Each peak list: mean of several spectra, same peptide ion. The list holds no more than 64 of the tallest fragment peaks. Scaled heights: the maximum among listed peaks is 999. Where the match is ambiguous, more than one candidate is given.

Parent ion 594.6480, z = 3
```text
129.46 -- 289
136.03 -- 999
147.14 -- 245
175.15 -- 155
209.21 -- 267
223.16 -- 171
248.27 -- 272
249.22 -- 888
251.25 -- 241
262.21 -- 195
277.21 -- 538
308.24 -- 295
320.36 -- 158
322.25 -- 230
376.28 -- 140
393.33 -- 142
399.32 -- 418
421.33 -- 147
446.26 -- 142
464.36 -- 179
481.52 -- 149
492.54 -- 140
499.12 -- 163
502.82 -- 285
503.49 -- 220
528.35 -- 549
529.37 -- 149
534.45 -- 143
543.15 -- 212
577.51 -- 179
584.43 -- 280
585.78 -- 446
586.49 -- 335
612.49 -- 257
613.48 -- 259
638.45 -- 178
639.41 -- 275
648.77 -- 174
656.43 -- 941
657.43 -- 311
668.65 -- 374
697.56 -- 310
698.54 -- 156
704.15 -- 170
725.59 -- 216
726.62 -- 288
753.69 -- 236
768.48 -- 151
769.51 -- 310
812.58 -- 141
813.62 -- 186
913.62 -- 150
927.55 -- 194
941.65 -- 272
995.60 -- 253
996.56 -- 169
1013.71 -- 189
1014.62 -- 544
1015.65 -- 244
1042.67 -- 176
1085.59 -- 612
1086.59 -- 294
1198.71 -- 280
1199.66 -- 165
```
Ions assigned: 175.15 -> y1; 262.21 -> y2; 399.32 -> y3; 528.35 -> y4; 656.43 -> y5; 769.51 -> y6; 927.55 -> y8; 464.36 -> y8^2+; 1014.62 -> y9; 1085.59 -> y10; 1198.71 -> y11; 668.65 -> y12^2+; 446.26 -> y12^3+; 704.15 -> y13^2+; 753.69 -> y14^2+; 277.21 -> b2; 376.28 -> b3; 584.43 -> b5; 697.56 -> b6; 768.48 -> b7; 1013.71 -> b10; 638.45 -> y5-H2O; 639.41 -> y5-NH3; 995.60 -> b10-H2O; 249.22 -> a2; 529.37 -> y4 iso1; 657.43 -> y5 iso1; 698.54 -> b6 iso1; 996.56 -> b10-H2O iso1; 1015.65 -> y9 iso1; 1086.59 -> y10 iso1; 1199.66 -> y11 iso1
Rank 1: YLVAHLASGTIQEHSR - 0.99
Elemental formula: C78H124N24O24
Calculated mass: 1780.9220 Da
Intensity explained: 56%
Stretches of unproven order: Y1-L2, G9-T10

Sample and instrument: In terms of species, the sample is from Zea mays. Fragmentation was done with HCD. Low-resolution MS/MS; allow 0.5 m/z on fragment masses.